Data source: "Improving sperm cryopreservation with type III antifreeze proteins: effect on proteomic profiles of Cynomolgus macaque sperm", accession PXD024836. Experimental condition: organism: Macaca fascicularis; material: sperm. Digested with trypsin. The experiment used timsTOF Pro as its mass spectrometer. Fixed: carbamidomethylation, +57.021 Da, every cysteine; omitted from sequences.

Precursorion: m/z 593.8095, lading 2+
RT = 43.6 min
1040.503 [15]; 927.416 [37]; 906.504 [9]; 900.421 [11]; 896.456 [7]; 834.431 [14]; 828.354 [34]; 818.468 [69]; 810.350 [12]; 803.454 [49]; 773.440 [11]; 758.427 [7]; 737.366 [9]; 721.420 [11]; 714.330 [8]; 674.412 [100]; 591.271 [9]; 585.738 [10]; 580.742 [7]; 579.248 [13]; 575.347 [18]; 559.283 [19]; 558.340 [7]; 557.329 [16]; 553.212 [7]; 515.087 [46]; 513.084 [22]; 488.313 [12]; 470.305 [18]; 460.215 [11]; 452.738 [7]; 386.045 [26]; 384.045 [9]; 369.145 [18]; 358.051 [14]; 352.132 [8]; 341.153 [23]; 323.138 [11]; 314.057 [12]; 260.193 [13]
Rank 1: SGSHPFSQVLK
Estimated probability: 0.99
Chemical formula: C53H83N15O16
Calculated monoisotopic mass: 1185.6142 Da
Error: -8.2 ppm
Intensity explained: 37%
Cleavages seen: 5 of 10
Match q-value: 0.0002
Neutral mass: 1185.604 Da
Order not shown by the fragments: S1-H4, F6-Q8
Assignments: 260.193 [y2], 721.420 [y6], 818.468 [y7], 369.145 [b4], 828.354 [b8], 927.416 [b9], 1040.503 [b10], 557.329 [y5-NH3], 810.350 [b8-H2O], 341.153 [a4], 460.215 [int(PFSQ)], 559.283 [int(PFSQV)]